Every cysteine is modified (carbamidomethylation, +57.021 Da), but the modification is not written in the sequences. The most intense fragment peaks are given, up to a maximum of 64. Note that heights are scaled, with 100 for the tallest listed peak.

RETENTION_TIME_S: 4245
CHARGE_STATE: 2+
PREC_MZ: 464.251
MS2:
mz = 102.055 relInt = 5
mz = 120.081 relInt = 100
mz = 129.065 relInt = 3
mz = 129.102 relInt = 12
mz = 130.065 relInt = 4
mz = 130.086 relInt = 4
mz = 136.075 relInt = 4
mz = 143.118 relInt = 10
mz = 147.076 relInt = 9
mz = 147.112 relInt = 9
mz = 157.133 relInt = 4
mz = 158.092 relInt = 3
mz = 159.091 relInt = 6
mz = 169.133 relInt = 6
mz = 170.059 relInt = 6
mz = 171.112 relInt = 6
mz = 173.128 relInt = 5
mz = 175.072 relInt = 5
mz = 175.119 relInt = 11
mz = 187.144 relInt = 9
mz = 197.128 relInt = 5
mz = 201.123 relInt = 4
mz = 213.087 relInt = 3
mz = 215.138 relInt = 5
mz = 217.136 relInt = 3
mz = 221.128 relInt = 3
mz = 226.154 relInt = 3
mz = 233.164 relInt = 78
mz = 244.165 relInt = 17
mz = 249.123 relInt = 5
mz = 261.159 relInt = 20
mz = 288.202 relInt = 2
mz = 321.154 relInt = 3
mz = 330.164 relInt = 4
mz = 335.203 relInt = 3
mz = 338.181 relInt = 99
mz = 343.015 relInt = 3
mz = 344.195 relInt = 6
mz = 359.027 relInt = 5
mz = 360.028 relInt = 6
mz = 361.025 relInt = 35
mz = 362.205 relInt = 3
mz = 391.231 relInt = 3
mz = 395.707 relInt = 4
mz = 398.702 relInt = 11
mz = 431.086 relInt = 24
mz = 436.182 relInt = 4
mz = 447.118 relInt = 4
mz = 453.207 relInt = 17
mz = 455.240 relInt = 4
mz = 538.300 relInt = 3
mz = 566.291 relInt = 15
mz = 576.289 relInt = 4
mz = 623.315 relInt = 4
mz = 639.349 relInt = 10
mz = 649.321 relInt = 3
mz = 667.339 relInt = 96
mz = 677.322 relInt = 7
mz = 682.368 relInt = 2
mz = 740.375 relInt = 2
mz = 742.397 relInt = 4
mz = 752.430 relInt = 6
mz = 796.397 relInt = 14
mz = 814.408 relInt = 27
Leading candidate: LFTIDYR - near certain, 99%
PTMs: none | Molecular formula: C44H66N10O12 | Calculated monoisotopic mass: 926.4862 Da | Cleavages seen: 6 of 6 | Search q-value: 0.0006 | Order not fixed by the main ion series: none
Marked peaks:
* 120.08 = imm(F)
* 136.08 = imm(Y)
* 158.09 = y1-NH3
* 175.12 = y1
* 187.14 = internal TI-CO
* 197.13 = internal TI-H2O
* 215.14 = internal TI
* 221.13 = internal FT-CO
* 233.16 = a2
* 249.12 = internal FT
* 261.16 = b2
* 321.15 = y2-NH3
* 330.16 = internal TID
* 338.18 = y2
* 344.20 = b3-H2O
* 362.21 = b3
* 398.70 = y6-H2O^2
* 436.18 = y3-NH3
* 453.21 = y3
* 455.24 = parent-H2O^2
* 566.29 = y4
* 667.34 = y5
* 796.40 = y6-H2O
* 814.41 = y6

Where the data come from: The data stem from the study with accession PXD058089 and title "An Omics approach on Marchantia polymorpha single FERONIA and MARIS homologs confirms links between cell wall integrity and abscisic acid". Biological source: Marchantia polymorpha. The sample: run type: fraction series; material: thallus with rhizoids; pooled conditions: Tak-1, Tak-2, Mpfer-1, Mpmri-1; extract: strong cation exchange fractionation; fraction: SCX fraction 7. The peptides result from digestion with trypsin. Mass spectrometer Q Exactive Plus, fragmentation HCD.